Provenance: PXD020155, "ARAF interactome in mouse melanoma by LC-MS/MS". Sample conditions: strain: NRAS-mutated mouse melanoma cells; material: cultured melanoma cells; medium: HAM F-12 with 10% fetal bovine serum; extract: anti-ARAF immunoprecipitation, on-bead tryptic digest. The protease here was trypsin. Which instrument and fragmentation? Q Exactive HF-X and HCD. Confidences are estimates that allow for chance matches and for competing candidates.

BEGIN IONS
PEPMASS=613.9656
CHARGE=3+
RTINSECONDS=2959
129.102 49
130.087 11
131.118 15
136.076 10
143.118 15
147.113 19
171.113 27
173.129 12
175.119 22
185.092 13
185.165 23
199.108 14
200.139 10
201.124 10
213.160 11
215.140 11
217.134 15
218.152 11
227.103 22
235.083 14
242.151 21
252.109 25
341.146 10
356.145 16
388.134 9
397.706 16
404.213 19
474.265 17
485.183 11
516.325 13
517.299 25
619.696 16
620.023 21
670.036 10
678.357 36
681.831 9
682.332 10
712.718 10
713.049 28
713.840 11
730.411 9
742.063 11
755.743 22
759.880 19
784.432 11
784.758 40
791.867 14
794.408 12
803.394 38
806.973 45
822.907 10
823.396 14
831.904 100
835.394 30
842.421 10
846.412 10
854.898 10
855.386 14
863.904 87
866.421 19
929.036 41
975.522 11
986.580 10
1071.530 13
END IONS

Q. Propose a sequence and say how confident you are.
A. IGSGVERM(ox)GAGMGFGLER - very high, 98%

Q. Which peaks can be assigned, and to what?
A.
a2	143.12
b2	171.11
y1	175.12
y4	474.27
y6	678.36
y13-CH4SO^2	681.83
y13-CH4SO^2 13C	682.33
y13^2	713.84
y16-CH4SO^2	803.39
y17-CH4SO^2	831.90
y16^2	835.39
b8	846.41
y17-H2O^2	854.90
y17-NH3^2	855.39
y17^2	863.90
y8	866.42